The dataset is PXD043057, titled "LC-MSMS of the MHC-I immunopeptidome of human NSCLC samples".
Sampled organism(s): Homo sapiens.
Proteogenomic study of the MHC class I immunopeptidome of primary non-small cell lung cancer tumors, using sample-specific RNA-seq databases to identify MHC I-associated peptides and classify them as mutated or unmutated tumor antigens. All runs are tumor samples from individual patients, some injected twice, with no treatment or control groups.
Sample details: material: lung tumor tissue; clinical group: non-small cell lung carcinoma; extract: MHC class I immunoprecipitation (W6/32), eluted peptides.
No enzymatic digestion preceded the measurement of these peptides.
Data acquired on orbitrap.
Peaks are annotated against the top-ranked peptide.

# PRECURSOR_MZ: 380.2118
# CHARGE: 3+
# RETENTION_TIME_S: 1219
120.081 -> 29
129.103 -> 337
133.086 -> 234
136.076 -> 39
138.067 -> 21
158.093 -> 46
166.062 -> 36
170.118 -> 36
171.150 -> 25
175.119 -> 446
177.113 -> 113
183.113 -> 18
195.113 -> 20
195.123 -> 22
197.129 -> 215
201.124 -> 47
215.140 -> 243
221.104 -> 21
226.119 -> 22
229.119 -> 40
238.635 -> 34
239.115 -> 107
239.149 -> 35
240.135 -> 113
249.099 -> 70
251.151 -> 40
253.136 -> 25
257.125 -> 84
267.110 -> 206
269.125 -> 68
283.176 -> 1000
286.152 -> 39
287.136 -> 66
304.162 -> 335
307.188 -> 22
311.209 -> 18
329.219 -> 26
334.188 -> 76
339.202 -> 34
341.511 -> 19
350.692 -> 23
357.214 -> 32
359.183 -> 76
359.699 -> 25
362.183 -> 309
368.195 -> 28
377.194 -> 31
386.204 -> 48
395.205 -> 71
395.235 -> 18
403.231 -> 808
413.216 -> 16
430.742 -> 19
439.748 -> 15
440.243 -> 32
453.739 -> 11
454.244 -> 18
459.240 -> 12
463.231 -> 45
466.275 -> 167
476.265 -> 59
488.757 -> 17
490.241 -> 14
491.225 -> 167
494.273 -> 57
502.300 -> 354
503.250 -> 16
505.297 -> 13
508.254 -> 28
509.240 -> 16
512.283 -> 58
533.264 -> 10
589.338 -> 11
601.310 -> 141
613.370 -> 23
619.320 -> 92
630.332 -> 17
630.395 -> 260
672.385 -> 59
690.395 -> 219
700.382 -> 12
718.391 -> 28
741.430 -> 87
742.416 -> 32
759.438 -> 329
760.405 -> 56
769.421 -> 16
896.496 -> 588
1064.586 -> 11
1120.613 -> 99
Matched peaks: 175.119 y1 +R, 304.162 y2 +E, 403.231 y3 +V, 502.300 y4 +V, 630.395 y5 +K, 759.438 y6 +E, 896.496 y7 +H, 505.297 y8++ +I, 509.240 b4, 158.093 y1-NH3, 286.152 y2-H2O, 287.136 y2-NH3, 386.204 y3-NH3, 613.370 y5-NH3, 307.188 y5-NH3++, 741.430 y6-H2O, 742.416 y6-NH3, 439.748 y7-H2O++, 440.243 y7-NH3++, 362.183 b3-H2O, 491.225 b4-H2O, 619.320 b5-H2O, 718.391 b6-H2O, 359.699 b6-H2O++, 215.140 a2, 201.124 int. VE-CO, 229.119 int. VE, 239.115 int. HE-CO, 249.099 int. HE-H2O, 251.151 int. IH, 267.110 int. HE, 339.202 int. EKV-H2O, 357.214 int. EKV, 377.194 int. HEK-H2O, 395.205 int. HEK, 494.273 int. HEKV
Rank 1: EIHEKVVER
Match confidence: almost certain
Modified residues: none | Precursor error: -0.6 ppm | Bonds covered: 8 of 8 | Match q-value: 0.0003 | Organism: Homo sapiens | Precursor neutral mass: 1137.614 Da